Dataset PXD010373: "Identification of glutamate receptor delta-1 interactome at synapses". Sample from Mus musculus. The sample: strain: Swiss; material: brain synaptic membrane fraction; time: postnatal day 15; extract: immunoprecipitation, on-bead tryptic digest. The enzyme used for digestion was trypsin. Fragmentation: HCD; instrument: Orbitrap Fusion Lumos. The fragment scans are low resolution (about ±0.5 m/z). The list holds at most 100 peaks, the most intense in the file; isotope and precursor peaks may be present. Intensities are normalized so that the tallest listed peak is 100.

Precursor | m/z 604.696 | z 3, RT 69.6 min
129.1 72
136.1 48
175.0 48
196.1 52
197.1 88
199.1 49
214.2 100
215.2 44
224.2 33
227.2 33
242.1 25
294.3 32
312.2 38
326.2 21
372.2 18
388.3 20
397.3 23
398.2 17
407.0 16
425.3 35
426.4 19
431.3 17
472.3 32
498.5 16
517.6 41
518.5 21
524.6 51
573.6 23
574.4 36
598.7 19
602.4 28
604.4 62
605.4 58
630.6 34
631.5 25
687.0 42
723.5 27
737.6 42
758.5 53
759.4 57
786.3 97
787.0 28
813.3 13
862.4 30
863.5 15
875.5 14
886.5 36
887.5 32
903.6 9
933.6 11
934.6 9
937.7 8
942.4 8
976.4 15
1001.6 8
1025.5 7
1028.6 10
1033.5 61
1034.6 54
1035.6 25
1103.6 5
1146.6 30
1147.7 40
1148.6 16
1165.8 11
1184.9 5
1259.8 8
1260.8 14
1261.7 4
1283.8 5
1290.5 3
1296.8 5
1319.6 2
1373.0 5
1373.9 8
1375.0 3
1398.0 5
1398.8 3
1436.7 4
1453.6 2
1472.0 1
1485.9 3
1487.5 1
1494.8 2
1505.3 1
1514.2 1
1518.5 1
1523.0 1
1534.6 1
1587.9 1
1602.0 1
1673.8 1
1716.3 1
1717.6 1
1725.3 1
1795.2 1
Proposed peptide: QLPTLILFQGGKEVIR
Match probability: 0.99
Modified residues: none | Calculated monoisotopic mass: 1811.0669 Da | Intensity explained: 34% | Protein match: Thioredoxin-related transmembrane protein 2 (Tmx2, Q9D710) | Location: 216-231 | Species: Mus musculus | Measured neutral mass: 1811.066 Da | Residues whose order the peaks leave open: Q1-L2, G10-K12, E13-I15
Peak identities: 175.0 y1, 758.5 y7, 886.5 y8, 1033.5 y9, 517.6 y9^2+, 1146.6 y10, 573.6 y10^2+, 1259.8 y11, 630.6 y11^2+, 1373.0 y12, 687.0 y12^2+, 737.6 y13^2+, 786.3 y14^2+, 524.6 y14^3+, 242.1 b2, 1296.8 b12, 224.2 b2-18, 214.2 a2, 598.7 prec-18^3+